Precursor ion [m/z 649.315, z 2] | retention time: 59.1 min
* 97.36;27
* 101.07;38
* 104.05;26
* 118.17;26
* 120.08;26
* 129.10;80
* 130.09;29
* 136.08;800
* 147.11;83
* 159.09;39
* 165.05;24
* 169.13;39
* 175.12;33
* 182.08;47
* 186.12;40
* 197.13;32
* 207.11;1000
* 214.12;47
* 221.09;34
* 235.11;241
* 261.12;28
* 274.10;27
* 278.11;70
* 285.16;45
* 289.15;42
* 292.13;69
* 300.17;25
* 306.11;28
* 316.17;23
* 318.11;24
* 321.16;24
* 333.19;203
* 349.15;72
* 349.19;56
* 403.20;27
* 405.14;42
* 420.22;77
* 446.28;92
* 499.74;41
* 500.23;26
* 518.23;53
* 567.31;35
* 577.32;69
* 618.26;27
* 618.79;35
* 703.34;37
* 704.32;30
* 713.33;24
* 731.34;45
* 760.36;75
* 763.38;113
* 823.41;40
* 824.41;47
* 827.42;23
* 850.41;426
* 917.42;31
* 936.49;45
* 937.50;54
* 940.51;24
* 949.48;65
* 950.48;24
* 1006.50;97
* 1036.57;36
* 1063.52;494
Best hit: AYGGVSGEMLWK
Estimated confidence: firm, 99%
Modifications: none
Molecular formula: C59H88N14O17S
Intensity explained: 76%
Cleavages seen: 9 of 11
Organism: Paracoccus denitrificans
Neutral mass: 1296.615 Da
Order not shown by the fragments: A1-Y2, G7-E8
Ion assignments:
* 97.36;27 = n/a
* 101.07;38 = n/a
* 104.05;26 = imm M
* 118.17;26 = n/a
* 120.08;26 = n/a
* 129.10;80 = y1-H2O+
* 130.09;29 = y1-NH3+
* 136.08;800 = imm Y
* 147.11;83 = y1+
* 159.09;39 = imm W
* 165.05;24 = n/a
* 169.13;39 = n/a
* 175.12;33 = n/a
* 182.08;47 = n/a
* 186.12;40 = n/a
* 197.13;32 = n/a
* 207.11;1000 = a2+
* 214.12;47 = internal-GGV
* 221.09;34 = internal-YG
* 235.11;241 = b2+
* 261.12;28 = n/a
* 274.10;27 = internal-SGE
* 278.11;70 = internal-YGG
* 285.16;45 = n/a
* 289.15;42 = n/a
* 292.13;69 = b3+
* 300.17;25 = internal-LW
* 306.11;28 = n/a
* 316.17;23 = y2-NH3+
* 318.11;24 = internal-GEM
* 321.16;24 = a4+
* 333.19;203 = y2+
* 349.15;72 = b4+
* 349.19;56 = n/a
* 403.20;27 = n/a
* 405.14;42 = internal-SGEM
* 420.22;77 = n/a
* 446.28;92 = y3+
* 499.74;41 = n/a
* 500.23;26 = n/a
* 518.23;53 = n/a
* 567.31;35 = n/a
* 577.32;69 = y4+
* 618.26;27 = n/a
* 618.79;35 = n/a
* 703.34;37 = n/a
* 704.32;30 = n/a
* 713.33;24 = n/a
* 731.34;45 = n/a
* 760.36;75 = n/a
* 763.38;113 = y6+
* 823.41;40 = n/a
* 824.41;47 = n/a
* 827.42;23 = n/a
* 850.41;426 = y7+
* 917.42;31 = n/a
* 936.49;45 = n/a
* 937.50;54 = n/a
* 940.51;24 = n/a
* 949.48;65 = y8+
* 950.48;24 = n/a
* 1006.50;97 = y9+
* 1036.57;36 = n/a
* 1063.52;494 = y10+

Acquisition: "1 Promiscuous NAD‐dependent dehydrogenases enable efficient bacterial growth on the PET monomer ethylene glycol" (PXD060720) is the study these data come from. Organism(s): Paracoccus denitrificans SD1. Digestion enzyme: trypsin. For these measurements the instrument was Orbitrap Exploris 480 and fragmentation was done by HCD.